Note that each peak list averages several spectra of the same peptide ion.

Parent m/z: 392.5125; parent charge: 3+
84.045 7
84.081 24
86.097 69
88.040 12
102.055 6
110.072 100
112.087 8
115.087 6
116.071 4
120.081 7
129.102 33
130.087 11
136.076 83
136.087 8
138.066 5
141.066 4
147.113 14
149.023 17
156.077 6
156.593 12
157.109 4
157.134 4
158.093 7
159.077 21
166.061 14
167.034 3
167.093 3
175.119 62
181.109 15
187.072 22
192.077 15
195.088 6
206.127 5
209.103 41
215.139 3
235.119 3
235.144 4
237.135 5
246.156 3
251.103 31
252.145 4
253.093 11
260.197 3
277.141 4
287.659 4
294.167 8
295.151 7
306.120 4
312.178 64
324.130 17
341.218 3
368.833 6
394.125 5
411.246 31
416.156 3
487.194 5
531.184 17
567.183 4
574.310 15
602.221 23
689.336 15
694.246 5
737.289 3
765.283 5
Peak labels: 175.119 = y1 +R, 312.178 = y2 +H, 156.593 = y2 2+, 411.246 = y3 +V, 206.127 = y3 2+, 574.310 = y4 +Y, 287.659 = y4 2+, 689.336 = y5 +D, 368.833 = y8 3+ +HDY, 209.103 = b2 +AH, 324.130 = b3 +D, 487.194 = b4 +Y, 602.221 = b5 +D, 765.283 = b6 +Y, 157.109 = y1-H2O, 158.093 = y1-NH3, 294.167 = y2-H2O, 295.151 = y2-NH3, 306.120 = b3-H2O, 181.109 = a2, 737.289 = a6, 237.135 = internal-VH, 253.093 = internal-HD, 394.125 = internal-DYD, 416.156 = internal-HDY, 531.184 = internal-HDYD, 88.040 = immonium D, 110.072 = immonium H, 112.087 = immonium R-NH3, 136.076 = immonium Y
Hits:
  AHDYDYVHR	secure, 99%
Elemental formula: C52H70N16O16
Calculated monoisotopic mass: 1174.5156 Da
Intensity explained: 61%
Bonds covered: 8 of 8
From protein: Quinone-dependent D-lactate dehydrogenase (dld, P06149)
Location: 223-231
Organism: Escherichia coli

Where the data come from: Sampled organism(s): Escherichia coli. Ion dissociation was performed by HCD.